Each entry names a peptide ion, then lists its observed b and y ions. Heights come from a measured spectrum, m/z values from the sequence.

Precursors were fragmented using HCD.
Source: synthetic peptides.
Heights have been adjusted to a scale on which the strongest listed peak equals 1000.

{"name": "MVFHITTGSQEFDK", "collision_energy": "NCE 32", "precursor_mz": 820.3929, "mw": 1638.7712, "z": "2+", "mzs": [147.11, 231.12, 262.14, 378.18, 409.21, 515.24, 538.25, 551.77, 616.29, 628.33, 631.80, 666.31, 705.34, 729.38, 753.34, 754.87, 810.36, 830.42, 887.44, 911.41, 974.48, 1012.46, 1102.54, 1125.54, 1231.58, 1262.60, 1378.65, 1409.67, 1493.67], "intensities": [240, 370, 330, 60, 340, 720, 190, 10, 20, 360, 390, 60, 180, 100, 80, 30, 250, 30, 30, 270, 40, 1000, 40, 590, 80, 160, 20, 80, 30], "assignment": ["y_1+", "b_2+", "y_2+", "b_3+", "y_3+", "b_4+", "y_4+", "b_10++", "b_11++", "b_5+", "y_11++", "y_5+", "y_12++", "b_6+", "y_6+", "y_13++", "y_7+", "b_7+", "b_8+", "y_8+", "b_9+", "y_9+", "b_10+", "y_10+", "b_11+", "y_11+", "b_12+", "y_12+", "b_13+"]}

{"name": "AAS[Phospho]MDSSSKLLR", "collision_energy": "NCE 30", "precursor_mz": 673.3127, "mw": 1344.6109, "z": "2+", "mzs": [143.08, 175.12, 288.20, 310.08, 395.74, 401.29, 453.26, 518.78, 529.38, 556.15, 602.28, 616.41, 703.45, 790.48, 905.51, 1036.55], "intensities": [110, 320, 80, 120, 90, 180, 140, 330, 60, 40, 120, 160, 330, 790, 1000, 440], "assignment": ["b_2+", "y_1+", "y_2+", "b_3+", "y_7++", "y_3+", "y_8++", "y_9++", "y_4+", "b_5+", "y_10++", "y_5+", "y_6+", "y_7+", "y_8+", "y_9+"]}

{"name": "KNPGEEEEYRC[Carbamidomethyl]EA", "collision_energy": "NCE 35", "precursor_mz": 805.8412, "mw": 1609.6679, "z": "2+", "mzs": [243.15, 340.20, 379.13, 526.26, 535.23, 616.78, 655.30, 684.77, 698.29, 741.79, 761.32, 827.34, 913.39, 956.38, 1085.42, 1214.46, 1271.48, 1368.54, 1482.58], "intensities": [372, 13, 51, 26, 103, 13, 13, 1000, 256, 64, 38, 167, 26, 205, 205, 115, 231, 859, 64], "assignment": ["b_2+", "b_3+", "y_3+", "b_5+", "y_4+", "b_10++", "b_6+", "y_11++", "y_5+", "y_12++", "b_12++", "y_6+", "b_8+", "y_7+", "y_8+", "y_9+", "y_10+", "y_11+", "y_12+"]}

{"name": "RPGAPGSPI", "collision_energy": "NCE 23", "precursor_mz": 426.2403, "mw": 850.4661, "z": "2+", "mzs": [229.15, 254.16, 312.17, 316.19, 360.69, 382.22, 470.26, 536.29, 623.33], "intensities": [840, 20, 30, 20, 90, 100, 60, 40, 1000], "assignment": ["y_2+", "b_2+", "b_7++", "y_3+", "b_8++", "b_4+", "y_5+", "b_6+", "b_7+"]}

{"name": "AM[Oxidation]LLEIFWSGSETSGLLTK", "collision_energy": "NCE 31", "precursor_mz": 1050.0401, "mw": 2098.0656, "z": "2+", "mzs": [147.11, 219.08, 248.16, 332.16, 361.24, 445.25, 474.33, 531.35, 574.29, 618.38, 687.37, 719.43, 763.40, 834.44, 848.47, 935.50, 992.53, 1020.52, 1079.56, 1265.64, 1412.71, 1525.79, 1654.83], "intensities": [100, 630, 130, 1000, 150, 310, 40, 120, 470, 220, 130, 170, 30, 40, 50, 50, 430, 90, 670, 550, 570, 210, 90], "assignment": ["y_1+", "b_2+", "y_2+", "b_3+", "y_3+", "b_4+", "y_4+", "y_5+", "b_5+", "y_6+", "b_6+", "y_7+", "y_14++", "b_7+", "y_8+", "y_9+", "y_10+", "b_8+", "y_11+", "y_12+", "y_13+", "y_14+", "y_15+"]}

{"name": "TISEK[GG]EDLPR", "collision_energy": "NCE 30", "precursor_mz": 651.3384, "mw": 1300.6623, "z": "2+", "mzs": [175.12, 215.14, 272.17, 302.17, 315.17, 385.26, 436.24, 459.21, 500.28, 500.76, 515.76, 544.27, 600.81, 629.33, 673.35, 871.46, 917.42, 1000.51, 1030.51, 1087.54], "intensities": [50, 230, 270, 60, 20, 160, 100, 60, 100, 40, 70, 430, 40, 220, 20, 240, 30, 130, 50, 1000], "assignment": ["y_1+", "b_2+", "y_2+", "b_3+", "y_5++", "y_3+", "y_6++", "b_7++", "y_4+", "y_7++", "b_8++", "y_8++", "y_9++", "y_5+", "b_5+", "y_6+", "b_7+", "y_7+", "b_8+", "y_8+"]}

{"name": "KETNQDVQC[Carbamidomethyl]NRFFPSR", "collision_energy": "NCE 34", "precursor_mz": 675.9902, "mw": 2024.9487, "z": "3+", "mzs": [175.12, 258.14, 262.15, 359.20, 462.25, 506.27, 542.26, 601.29, 606.29, 653.34, 655.82, 687.31, 713.34, 716.32, 760.85, 777.37, 834.39, 884.91, 949.43], "intensities": [535, 140, 116, 314, 47, 116, 93, 23, 198, 105, 826, 23, 372, 70, 23, 291, 326, 1000, 605], "assignment": ["y_1+", "b_2+", "y_2+", "y_3+", "y_7++", "y_4+", "y_8++", "b_5+", "y_9++", "y_5+", "y_10++", "b_11++", "y_11++", "b_6+", "b_12++", "y_12++", "y_13++", "y_14++", "y_15++"]}